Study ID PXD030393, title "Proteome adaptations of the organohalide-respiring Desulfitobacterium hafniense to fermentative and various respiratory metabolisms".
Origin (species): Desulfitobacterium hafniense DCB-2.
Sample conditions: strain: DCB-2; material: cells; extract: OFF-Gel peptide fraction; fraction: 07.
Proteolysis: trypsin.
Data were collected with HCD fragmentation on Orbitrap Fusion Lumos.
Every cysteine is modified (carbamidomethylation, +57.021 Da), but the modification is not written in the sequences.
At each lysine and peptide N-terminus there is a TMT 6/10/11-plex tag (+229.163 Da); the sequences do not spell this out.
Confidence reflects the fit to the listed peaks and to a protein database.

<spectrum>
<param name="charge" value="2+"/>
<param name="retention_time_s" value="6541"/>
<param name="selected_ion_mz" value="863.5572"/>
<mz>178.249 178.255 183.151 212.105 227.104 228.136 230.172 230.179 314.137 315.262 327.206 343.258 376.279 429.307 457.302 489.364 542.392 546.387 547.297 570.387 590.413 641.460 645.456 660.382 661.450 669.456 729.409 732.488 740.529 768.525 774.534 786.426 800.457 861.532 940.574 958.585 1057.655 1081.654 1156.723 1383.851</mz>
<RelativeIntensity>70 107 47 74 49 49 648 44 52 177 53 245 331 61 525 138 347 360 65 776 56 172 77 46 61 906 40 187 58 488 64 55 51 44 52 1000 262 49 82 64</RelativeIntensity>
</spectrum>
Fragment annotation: [(376.28, "y1 +K"), (489.36, "y2 +L"), (546.39, "y3 +G"), (645.46, "y4 +V"), (732.49, "y5 +S"), (861.53, "y6 +E"), (958.59, "y7 +P"), (1057.66, "y8 +V"), (1156.72, "y9 +V"), (1383.85, "y11 +NL"), (343.26, "b1 +L"), (457.30, "b2 +N"), (570.39, "b3 +L"), (669.46, "b4 +V"), (768.53, "b5 +V"), (1081.65, "b8 +PES"), (940.57, "y7-H2O"), (315.26, "a1"), (429.31, "a2"), (542.39, "a3"), (641.46, "a4"), (740.53, "a5"), (227.10, "int. PE"), (228.14, "int. NL"), (314.14, "int. PES"), (327.21, "int. NLV"), (230.17, "whole tag")]
Candidate: LNLVVPESVGLK
Posterior probability: 99%
Modifications: only the fixed ones
Formula: C74[13C]8H142N16[15N]2O21
Cleavages seen: 11 of 11
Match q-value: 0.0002
Protein: LiaI-LiaF-like transmembrane region domain-containing protein (Dhaf_1234, B8G176)
Protein positions: 244-255
Protein's organism: Desulfitobacterium hafniense